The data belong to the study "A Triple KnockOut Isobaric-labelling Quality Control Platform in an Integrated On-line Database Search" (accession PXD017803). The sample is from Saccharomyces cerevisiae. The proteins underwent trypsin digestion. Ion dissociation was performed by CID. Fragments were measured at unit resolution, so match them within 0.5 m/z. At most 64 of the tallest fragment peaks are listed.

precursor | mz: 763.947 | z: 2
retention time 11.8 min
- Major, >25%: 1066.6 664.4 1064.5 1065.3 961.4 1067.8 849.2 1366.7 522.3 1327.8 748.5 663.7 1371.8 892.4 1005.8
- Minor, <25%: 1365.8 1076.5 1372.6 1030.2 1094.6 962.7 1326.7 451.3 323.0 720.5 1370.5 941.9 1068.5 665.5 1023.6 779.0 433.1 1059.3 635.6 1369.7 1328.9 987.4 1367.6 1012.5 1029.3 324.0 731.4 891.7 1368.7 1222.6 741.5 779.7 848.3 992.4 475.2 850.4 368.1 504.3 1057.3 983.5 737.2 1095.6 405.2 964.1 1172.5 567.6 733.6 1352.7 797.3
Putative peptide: (itraq8)-QAC(cam)DIIAK(itraq8) (0.99)
Calculated monoisotopic mass: 1525.8748 Da | Share of listed intensity explained: 22% | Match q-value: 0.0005 | Neutral mass: 1525.879 Da | Residues whose order the peaks leave open: none
Fragment matches: 451.3 = y1 | 504.3 = b2 | 522.3 = y2 | 664.4 = b3 | 665.5 = b3 M+1 | 731.4 = y4-NH3 | 748.5 = y4 | 892.4 = b5 | 1023.6 = y6 | 1076.5 = b7 | 1094.6 = y7 | 1095.6 = y7 M+1